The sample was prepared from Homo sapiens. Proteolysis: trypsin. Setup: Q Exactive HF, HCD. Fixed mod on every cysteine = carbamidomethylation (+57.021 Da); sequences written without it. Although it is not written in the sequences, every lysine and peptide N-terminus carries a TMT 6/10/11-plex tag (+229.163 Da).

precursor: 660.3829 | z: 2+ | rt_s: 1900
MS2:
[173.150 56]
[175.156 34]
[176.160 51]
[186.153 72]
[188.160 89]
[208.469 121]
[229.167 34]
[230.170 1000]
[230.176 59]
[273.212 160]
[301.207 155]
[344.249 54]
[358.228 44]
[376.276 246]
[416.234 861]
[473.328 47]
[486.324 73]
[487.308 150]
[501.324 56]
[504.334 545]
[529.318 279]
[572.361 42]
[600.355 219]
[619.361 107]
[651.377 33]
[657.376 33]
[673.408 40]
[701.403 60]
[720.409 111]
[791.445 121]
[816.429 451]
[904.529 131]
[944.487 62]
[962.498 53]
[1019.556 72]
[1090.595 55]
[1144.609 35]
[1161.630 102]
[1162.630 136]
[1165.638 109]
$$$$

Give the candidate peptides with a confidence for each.
ADLATDQK (secure, 99%)

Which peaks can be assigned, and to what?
{"230.170": "tag ion", "273.212": "a1", "301.207": "b1", "376.276": "y1", "416.234": "b2", "486.324": "y2-H2O", "487.308": "y2-NH3", "501.324": "a3", "504.334": "y2", "529.318": "b3", "572.361": "a4", "600.355": "b4", "619.361": "y3", "651.377": "precursor-H2O²⁺", "673.408": "a5", "701.403": "b5", "720.409": "y4", "791.445": "y5", "816.429": "b6", "904.529": "y6", "944.487": "b7", "1019.556": "y7"}

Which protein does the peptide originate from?
Bystin (BYSL, Q13895), residues 391 to 398.